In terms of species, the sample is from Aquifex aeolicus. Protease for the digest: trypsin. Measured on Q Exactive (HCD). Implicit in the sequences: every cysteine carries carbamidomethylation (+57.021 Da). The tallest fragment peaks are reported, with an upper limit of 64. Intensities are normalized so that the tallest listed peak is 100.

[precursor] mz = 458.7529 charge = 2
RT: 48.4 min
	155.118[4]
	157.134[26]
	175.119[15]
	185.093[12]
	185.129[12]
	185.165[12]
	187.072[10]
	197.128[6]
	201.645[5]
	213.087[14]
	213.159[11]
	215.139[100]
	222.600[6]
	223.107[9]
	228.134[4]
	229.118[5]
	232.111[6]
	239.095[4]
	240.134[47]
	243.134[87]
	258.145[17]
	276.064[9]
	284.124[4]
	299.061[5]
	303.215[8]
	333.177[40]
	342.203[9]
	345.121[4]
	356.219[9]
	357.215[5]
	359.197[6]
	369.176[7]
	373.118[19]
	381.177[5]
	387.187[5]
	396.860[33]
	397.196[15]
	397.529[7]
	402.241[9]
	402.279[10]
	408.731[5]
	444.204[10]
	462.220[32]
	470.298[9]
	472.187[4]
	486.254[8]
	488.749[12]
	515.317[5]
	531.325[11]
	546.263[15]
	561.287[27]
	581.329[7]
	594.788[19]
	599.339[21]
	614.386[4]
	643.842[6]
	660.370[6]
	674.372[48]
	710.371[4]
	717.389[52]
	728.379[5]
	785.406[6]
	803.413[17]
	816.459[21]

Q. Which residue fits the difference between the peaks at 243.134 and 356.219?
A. The step is 113.085; leucine or isoleucine (L/I) has residue mass 113.084 and matches it.

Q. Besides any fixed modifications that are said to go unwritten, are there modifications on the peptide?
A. Modifications to report: none.

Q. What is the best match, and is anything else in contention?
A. LELVEKEG, probability 0.99

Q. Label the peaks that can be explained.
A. a2 at 215.139, b2 at 243.134, y6 at 674.372, y3 at 333.177, y4 at 462.220, y5 at 561.287, y7 at 803.413, y2-H2O at 187.072, y4-H2O at 444.204, internal-ELV at 342.203, internal-LVEK at 470.298, b3 at 356.219, internal-VEKE at 486.254, internal-EKE-H2O at 369.176, y7-H2O at 785.406, internal-VEK at 357.215, internal-EKE at 387.187
Another precursor seems to contribute: LAPDCVGEEVKR, charge 3, m/z 458.23; its peaks: y1 at 175.119, b2 at 185.129, y2 at 303.215, y3 at 402.279, y4 at 531.325, y5 at 660.370, y6 at 717.389, y7 at 816.459